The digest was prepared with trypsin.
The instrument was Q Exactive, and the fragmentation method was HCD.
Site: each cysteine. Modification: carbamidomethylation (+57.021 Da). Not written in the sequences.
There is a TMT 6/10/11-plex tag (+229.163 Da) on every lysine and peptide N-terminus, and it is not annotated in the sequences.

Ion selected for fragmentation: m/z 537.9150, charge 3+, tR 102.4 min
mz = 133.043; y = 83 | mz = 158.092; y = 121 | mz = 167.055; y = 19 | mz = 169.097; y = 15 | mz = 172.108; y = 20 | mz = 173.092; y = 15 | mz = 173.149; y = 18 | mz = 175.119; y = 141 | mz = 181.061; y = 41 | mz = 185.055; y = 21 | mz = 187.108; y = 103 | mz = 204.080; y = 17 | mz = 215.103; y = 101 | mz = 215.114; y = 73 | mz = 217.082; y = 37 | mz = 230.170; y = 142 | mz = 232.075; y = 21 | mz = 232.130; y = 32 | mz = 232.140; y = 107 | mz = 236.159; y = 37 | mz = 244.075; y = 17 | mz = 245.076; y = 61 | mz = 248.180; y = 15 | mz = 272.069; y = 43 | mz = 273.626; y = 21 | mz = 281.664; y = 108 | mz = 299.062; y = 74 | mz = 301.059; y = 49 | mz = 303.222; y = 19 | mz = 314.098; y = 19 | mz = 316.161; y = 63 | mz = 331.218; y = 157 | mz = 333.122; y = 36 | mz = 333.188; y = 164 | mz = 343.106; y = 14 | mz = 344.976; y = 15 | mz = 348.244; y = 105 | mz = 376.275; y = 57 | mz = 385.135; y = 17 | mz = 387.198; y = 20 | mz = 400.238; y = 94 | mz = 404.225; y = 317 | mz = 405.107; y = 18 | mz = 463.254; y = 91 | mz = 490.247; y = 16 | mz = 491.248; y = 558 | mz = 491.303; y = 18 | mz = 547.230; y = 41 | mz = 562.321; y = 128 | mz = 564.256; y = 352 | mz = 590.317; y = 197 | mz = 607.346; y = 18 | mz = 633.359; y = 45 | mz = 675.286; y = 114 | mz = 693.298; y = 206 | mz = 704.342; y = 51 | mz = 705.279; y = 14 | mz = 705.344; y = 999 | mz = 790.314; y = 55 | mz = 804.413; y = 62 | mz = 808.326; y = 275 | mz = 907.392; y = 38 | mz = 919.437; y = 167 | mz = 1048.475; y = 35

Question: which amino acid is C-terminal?
R, arginine.

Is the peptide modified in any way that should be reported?
No reportable modification.

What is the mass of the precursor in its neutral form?
Take the m/z, subtract 1.00728, multiply what remains by 3, and you get 1610.723 Da.

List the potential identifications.
TCVDVDECATGR 99%

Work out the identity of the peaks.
{"175.119": "y1", "232.140": "y2", "333.188": "y3", "404.225": "y4", "564.256": "y5", "693.298": "y6", "808.326": "y7", "907.392": "y8", "331.218": "b1", "491.248": "b2", "590.317": "b3", "705.344": "b4", "804.413": "b5", "919.437": "b6", "1048.475": "b7", "158.092": "y1-NH3", "215.114": "y2-NH3", "316.161": "y3-NH3", "387.198": "y4-NH3", "547.230": "y5-NH3", "273.626": "y5-H2O 2+", "675.286": "y6-H2O", "790.314": "y7-H2O", "303.222": "a1", "463.254": "a2", "562.321": "a3", "173.092": "int AT", "187.108": "int VD-CO", "204.080": "int CA-CO", "215.103": "int VD", "217.082": "int DE-CO", "232.075": "int CA", "245.076": "int DE", "333.122": "int CAT", "405.107": "int DEC", "133.043": "imm C(cam)", "230.170": "intact tag"}